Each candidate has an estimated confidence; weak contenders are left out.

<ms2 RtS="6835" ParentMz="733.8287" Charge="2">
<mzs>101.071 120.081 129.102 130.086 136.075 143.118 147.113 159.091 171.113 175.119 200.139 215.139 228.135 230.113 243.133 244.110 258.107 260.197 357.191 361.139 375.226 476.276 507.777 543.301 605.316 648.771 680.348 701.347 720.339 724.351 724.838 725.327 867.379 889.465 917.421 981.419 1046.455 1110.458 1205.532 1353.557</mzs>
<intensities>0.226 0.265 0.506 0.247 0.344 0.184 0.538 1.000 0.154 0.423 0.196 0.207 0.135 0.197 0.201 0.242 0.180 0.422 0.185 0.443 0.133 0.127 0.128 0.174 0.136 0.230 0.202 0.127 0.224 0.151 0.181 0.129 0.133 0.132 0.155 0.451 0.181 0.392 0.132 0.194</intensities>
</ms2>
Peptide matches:
  IGWENM(+15.99)DETDLK | 99%
Modified residues: oxidation on M6 | Mass error: +2.3 ppm | Cleavages seen: 11 of 11 | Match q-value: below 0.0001
Annotation: y1 = 147.11, y2 = 260.20, y3 = 375.23, y4 = 476.28, y5 = 605.32, y6 = 720.34, y7 = 867.38, y8 = 981.42, y9 = 1110.46, y10^2 = 648.77, y11 = 1353.56, b2 = 171.11, b3 = 357.19, y1-18 = 129.10, y1-17 = 130.09, y8-64 = 917.42, y9-64 = 1046.46, a2 = 143.12, int. GW = 244.11, Imm-W = 159.09

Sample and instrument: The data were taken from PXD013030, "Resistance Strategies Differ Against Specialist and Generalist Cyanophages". Conditions of this sample: organism: Synechococcus; treatment: cyanophage infection. Enzyme: trypsin. Run on Q Exactive, fragmented with HCD.